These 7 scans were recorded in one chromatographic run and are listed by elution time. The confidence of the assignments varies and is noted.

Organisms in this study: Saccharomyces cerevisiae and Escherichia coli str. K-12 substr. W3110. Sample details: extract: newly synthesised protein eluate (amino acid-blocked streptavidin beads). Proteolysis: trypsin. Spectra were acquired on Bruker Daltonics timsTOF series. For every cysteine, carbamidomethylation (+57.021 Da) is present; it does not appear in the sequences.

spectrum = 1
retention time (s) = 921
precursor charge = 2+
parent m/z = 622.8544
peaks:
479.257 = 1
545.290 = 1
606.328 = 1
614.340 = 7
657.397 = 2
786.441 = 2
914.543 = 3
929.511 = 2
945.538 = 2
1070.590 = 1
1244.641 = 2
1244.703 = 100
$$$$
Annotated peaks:
657.397  y6
786.441  y7 +E
914.543  y8 +K
479.257  b9²⁺
1070.590  b10 +I
614.340  parent-NH3²⁺
1244.703  parent
Best candidate: SSRKELANAIR
How sure: 0.90
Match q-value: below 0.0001; Order taken from the database: S1-R3, L6-A9

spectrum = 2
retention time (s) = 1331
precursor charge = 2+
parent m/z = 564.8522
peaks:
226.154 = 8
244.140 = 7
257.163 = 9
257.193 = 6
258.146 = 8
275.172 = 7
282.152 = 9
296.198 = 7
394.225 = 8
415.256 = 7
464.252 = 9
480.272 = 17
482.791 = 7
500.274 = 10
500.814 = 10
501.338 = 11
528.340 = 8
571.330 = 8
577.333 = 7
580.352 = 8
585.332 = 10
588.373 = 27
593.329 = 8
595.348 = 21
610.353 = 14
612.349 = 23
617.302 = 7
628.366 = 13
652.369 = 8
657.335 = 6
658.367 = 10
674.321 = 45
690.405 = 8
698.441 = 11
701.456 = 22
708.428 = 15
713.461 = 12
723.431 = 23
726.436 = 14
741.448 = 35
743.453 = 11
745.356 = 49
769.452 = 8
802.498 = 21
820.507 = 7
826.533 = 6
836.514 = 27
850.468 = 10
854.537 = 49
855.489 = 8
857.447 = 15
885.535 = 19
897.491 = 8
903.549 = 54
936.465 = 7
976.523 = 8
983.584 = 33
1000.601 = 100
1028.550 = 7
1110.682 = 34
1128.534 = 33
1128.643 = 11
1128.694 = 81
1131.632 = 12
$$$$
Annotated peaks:
275.172  y2 +QK
501.338  y4 +LL
588.373  y5 +S
701.456  y6 +I
802.498  y7 +T
903.549  y8 +T
1000.601  y9 +P
226.154  b2 +KP
628.366  b6
741.448  b7 +L
854.537  b8 +L
257.163  y2-H2O
258.146  y2-NH3
885.535  y8-H2O
983.584  y9-NH3
610.353  b6-H2O
723.431  b7-H2O
836.514  b8-H2O
482.791  b9-H2O²⁺
826.533  a8
1128.694  parent
415.256  internal-TISL
500.274  internal-PTTIS
Best candidate: KPTTISLLQK
How sure: 0.99
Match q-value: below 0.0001; Order taken from the database: Q9-K10
Likely interfering peptide: VGLIAGSGGGSPR, charge 2, m/z 564.31; its peaks: y7 617.302, y8 674.321, y9 745.356, y12 1028.550

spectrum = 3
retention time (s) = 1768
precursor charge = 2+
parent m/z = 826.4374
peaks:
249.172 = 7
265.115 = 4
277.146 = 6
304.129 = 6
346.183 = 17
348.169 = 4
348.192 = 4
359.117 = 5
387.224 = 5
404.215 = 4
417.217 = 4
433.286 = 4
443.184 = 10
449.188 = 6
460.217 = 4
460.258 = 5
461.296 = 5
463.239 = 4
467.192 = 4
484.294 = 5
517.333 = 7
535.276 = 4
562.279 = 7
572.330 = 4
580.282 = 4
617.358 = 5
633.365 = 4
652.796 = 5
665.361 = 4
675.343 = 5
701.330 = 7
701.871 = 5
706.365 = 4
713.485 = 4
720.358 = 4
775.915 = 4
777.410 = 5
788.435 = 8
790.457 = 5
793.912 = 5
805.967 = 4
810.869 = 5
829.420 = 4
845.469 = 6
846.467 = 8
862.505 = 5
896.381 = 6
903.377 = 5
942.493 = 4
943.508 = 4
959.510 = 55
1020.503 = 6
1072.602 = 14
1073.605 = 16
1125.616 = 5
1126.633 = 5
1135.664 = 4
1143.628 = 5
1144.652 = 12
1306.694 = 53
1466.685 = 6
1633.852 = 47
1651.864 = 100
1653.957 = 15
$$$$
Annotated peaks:
517.333  y4
845.469  y8
959.510  y9 +N
1072.602  y10 +I
1143.628  y11 +A
572.330  y11²⁺
1306.694  y12 +Y
775.915  y14²⁺ +ML
346.183  b3 +TML
580.282  b5 +YA
1020.503  b10
942.493  y9-NH3
1125.616  y11-H2O
701.871  y13-NH3²⁺
562.279  b5-H2O
675.343  b6-H2O
1651.864  parent
348.192  internal-LYA
1073.605  y10 isotope
Best candidate: TMLYAINGGVDEKLK
How sure: 0.99
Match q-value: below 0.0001; Order taken from the database: M2-L3, G8-V10, E12-K15

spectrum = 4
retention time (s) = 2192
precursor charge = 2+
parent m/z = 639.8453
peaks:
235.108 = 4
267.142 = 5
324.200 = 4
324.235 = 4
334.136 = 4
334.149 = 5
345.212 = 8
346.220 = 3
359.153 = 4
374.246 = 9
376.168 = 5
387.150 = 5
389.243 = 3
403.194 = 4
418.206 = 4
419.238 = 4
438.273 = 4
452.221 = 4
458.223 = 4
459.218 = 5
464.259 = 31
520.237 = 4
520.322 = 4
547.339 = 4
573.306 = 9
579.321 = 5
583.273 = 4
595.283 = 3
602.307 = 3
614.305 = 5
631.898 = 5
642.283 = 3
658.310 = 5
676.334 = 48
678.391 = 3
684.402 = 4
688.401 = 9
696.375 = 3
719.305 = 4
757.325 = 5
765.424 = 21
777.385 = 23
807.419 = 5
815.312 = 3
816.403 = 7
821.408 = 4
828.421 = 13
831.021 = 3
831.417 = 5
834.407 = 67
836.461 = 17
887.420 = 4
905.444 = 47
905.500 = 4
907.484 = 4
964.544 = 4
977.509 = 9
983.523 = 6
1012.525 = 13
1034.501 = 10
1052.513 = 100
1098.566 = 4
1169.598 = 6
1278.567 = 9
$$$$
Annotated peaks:
464.259  y4
676.334  y6 +PD
777.385  y7 +T
834.407  y8 +G
905.444  y9 +A
1052.513  y10 +F
374.246  b3 +IIF
816.403  y8-H2O
1034.501  y10-H2O
334.136  internal-DFA
Best candidate: IIFAGTPDFAAR
How sure: 0.99
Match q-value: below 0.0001; Order taken from the database: P7-D8, F9-R12
Likely interfering peptide: VKDDLQELAVVESFPTK, charge 3, m/z 640.01; its peaks: y3 345.212, b4 458.223, y7 807.419, b9 1012.525

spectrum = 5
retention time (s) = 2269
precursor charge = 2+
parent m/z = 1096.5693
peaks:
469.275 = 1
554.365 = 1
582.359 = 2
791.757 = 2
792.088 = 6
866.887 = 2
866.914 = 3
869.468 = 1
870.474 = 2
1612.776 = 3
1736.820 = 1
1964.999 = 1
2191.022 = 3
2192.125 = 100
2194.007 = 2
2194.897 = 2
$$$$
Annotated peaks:
1964.999  y18
469.275  b5
582.359  b6 +L
554.365  a6
2192.125  parent
Best candidate: NIIAGLPGAEEGYTLDQFRK
How sure: 0.60
Alternative assignments: another sequence or form (0.40)

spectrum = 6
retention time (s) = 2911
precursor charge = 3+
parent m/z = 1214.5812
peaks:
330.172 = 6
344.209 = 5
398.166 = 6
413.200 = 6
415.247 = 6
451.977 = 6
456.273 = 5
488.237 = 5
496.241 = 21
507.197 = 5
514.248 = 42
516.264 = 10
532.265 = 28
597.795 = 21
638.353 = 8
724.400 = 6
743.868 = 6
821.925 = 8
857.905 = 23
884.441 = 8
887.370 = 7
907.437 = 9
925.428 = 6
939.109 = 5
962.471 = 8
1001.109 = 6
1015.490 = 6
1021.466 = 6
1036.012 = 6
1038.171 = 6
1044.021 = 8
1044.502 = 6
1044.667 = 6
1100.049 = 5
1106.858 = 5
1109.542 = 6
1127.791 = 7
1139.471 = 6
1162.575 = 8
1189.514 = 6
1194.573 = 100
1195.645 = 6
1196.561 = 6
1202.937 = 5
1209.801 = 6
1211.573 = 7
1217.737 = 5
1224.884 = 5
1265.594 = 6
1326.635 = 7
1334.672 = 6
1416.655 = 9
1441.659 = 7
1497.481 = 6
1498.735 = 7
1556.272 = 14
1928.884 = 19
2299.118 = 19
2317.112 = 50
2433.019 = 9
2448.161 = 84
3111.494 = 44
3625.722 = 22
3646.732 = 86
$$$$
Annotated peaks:
638.353  y6
1194.573  y11
597.795  y11²⁺
1928.884  y17
330.172  b3 +EVT
532.265  b5 +TT
962.471  b18²⁺
1044.021  b19²⁺ +Y
2317.112  b21 +ET
2448.161  b22 +M
907.437  y16-H2O²⁺
1162.575  y21-H2O²⁺
1441.659  y26-H2O²⁺
413.200  b4-H2O
514.248  b5-H2O
724.400  b7-H2O
1100.049  b20-NH3²⁺
2299.118  b21-H2O
Best candidate: EVTTTPLAADDWKGVEPIYETMPGWSESTFGVK
How sure: 0.90
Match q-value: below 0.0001; Order taken from the database: E1-T3, P6-E16, P17-I18, E20-T21, P23-E27, S28-K33

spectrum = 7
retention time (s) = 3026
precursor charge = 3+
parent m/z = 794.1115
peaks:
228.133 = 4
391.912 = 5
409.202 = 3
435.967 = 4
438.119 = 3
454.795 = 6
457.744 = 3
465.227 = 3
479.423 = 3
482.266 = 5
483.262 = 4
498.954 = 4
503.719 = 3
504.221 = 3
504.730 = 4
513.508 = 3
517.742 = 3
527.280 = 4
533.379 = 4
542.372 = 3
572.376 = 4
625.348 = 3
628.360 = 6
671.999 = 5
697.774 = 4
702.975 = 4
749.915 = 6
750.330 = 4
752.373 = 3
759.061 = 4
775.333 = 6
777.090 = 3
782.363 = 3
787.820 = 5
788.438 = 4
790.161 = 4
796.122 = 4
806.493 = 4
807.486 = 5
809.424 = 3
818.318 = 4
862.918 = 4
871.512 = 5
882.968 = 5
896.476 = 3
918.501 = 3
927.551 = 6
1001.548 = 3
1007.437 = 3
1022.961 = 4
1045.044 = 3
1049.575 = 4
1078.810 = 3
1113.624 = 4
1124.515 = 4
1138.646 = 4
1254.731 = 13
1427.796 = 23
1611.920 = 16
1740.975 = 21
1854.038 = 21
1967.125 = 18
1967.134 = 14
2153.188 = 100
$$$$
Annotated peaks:
1427.796  y13
749.915  y14²⁺ +A
1611.920  y15 +L
1740.975  y16 +E
1854.038  y17 +L
1967.134  y18 +I
2153.188  y20 +GE
228.133  b2 +NI
527.280  b5 +GEI
752.373  b7-NH3
788.438  parent-NH3³⁺
Best candidate: NIGEILELAGCDRLTIAPALLK
How sure: 0.90
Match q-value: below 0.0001; Order taken from the database: N1-I2, G3-E4, G10-K22